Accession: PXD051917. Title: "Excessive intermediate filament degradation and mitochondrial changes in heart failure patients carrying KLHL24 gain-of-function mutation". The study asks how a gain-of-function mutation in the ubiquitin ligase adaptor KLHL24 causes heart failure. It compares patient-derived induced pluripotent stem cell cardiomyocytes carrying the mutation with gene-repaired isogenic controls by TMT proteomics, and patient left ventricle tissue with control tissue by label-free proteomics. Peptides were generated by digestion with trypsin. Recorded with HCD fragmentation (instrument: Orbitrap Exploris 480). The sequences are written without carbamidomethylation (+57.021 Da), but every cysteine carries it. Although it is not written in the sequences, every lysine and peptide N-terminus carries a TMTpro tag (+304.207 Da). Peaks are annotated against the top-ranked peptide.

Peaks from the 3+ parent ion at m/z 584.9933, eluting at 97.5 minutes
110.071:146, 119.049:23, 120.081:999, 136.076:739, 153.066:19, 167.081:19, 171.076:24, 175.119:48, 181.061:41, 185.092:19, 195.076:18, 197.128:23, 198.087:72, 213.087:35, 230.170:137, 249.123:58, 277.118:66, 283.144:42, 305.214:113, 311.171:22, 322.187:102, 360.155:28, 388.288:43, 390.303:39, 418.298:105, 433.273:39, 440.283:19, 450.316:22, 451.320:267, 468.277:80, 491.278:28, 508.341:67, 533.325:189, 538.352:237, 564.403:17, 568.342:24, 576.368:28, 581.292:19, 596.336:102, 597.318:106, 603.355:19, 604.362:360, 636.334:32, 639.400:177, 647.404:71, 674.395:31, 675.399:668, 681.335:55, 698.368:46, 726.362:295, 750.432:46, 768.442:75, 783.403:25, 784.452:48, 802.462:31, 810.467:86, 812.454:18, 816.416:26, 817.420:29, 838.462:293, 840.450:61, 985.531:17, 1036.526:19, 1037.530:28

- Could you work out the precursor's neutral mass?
  The expression (m/z − 1.00728) × 3 evaluates to 1751.958 Da.

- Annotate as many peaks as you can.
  {"imm F": 120.081, "imm Y": 136.076, "internal FE-CO": 249.123, "internal FE": 277.118, "whole tag": 305.214, "a_1": 390.303, "b_1": 418.298, "y_1": 451.320, "b_2": 533.325, "y_2": 538.352, "a_3": 576.368, "b_3": 604.362, "y_3": 639.400, "a_4": 647.404, "b_4": 675.399, "y_4-H2O": 750.432, "y_4": 768.442, "a_5": 810.467, "b_5": 838.462, "b_6": 985.531}

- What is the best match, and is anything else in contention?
  * IDAAYFETSK (0.99)

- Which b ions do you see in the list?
  b1, b2, b3, b4, b5 and b6.

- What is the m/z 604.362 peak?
  m/z 604.362 represents b_3, namely the first 3 residues (IDA), charge 1+.

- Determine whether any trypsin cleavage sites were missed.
  No.